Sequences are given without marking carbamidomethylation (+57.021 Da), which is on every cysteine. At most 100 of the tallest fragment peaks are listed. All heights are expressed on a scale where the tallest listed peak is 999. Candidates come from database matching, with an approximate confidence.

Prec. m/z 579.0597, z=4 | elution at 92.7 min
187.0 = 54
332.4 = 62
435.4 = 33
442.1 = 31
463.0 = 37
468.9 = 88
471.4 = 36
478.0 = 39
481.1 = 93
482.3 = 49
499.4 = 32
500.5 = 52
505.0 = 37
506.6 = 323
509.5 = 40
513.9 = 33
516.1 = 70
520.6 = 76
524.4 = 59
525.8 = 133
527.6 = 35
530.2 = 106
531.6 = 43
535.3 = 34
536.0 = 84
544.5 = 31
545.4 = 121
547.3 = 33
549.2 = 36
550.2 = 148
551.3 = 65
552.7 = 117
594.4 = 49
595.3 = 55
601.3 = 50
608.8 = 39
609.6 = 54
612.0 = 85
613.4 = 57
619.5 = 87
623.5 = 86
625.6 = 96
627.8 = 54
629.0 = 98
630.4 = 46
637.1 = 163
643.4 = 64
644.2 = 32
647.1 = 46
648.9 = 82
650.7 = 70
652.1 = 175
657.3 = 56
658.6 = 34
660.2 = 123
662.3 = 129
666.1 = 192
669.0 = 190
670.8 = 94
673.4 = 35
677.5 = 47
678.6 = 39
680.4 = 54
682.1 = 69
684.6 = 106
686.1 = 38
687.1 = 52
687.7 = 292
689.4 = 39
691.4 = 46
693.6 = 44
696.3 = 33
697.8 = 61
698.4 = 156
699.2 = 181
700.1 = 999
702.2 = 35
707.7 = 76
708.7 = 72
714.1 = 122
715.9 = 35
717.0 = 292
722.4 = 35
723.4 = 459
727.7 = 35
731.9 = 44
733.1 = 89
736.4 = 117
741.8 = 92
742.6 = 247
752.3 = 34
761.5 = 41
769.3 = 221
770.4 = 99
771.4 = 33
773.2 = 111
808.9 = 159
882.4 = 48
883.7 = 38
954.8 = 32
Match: DVHEPIEKKIEIIAKEMYGA
Probability correct: 0.99
Intensity explained: 19%
Cleavages seen: 9 of 19
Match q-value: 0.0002
Neutral mass: 2312.210 Da
Order not shown by the fragments: D1-E4, P5-I6, E7-K9, I10-E11, K15-M17, G19-A20
Identified fragments: b18 3+ (723.4) | y7 (769.3) | b17 3+ (669.0) | b14 2+ (808.9) | y6 (698.4) | b11 2+ (660.2) | b13 2+ (773.2) | y7 isotope (770.4) | b4 (481.1) | y11 2+ (619.5) | y8 (882.4) | b6 (691.4)

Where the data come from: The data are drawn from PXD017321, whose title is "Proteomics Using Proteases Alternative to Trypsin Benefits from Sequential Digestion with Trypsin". Taxon: Schizosaccharomyces pombe OY26. Experimental condition: strain: oy26; material: whole cell lysate; extract: in-gel digest with AspN. For digestion, Asp-N was used. The measurements used LTQ Orbitrap Elite as the mass spectrometer and CID for fragmentation. Fragment tolerance: 0.5 m/z.